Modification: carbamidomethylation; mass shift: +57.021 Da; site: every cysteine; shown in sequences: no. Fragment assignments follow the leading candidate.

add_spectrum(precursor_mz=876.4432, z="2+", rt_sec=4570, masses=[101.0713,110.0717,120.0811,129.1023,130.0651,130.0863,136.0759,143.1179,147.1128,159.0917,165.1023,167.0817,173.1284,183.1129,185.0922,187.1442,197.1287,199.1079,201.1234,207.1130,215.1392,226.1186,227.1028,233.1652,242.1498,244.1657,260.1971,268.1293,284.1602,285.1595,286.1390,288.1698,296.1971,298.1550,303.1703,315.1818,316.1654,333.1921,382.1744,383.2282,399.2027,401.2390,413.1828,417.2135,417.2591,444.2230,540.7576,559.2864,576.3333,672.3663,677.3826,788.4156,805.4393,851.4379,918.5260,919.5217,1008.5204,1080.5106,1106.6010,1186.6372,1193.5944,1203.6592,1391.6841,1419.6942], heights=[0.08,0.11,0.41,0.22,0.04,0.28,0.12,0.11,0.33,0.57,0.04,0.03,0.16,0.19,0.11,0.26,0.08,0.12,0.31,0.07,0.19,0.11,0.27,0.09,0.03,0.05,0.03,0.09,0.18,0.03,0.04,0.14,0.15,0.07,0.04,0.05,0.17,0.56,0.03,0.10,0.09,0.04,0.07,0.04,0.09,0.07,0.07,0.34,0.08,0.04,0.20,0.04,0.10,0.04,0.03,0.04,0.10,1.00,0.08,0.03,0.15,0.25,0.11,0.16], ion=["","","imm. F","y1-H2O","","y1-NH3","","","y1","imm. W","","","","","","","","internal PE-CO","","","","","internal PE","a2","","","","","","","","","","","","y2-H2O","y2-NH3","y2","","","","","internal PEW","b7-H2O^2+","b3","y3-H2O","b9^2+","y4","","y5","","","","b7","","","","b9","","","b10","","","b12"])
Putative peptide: LFRFASENDLPEWK, probability 0.90
Mods: none
Molecular formula: C82H118N20O23
Residues the ladder does not order: L1-R3, F4-E7, N8-D9, P11-E12

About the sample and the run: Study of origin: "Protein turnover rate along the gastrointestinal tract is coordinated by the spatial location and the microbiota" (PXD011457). Sample organism: Mus musculus. Conditions of this sample: fraction: SAX fraction pH 3. Peptides were generated by digestion with trypsin. Fragmentation was done with HCD.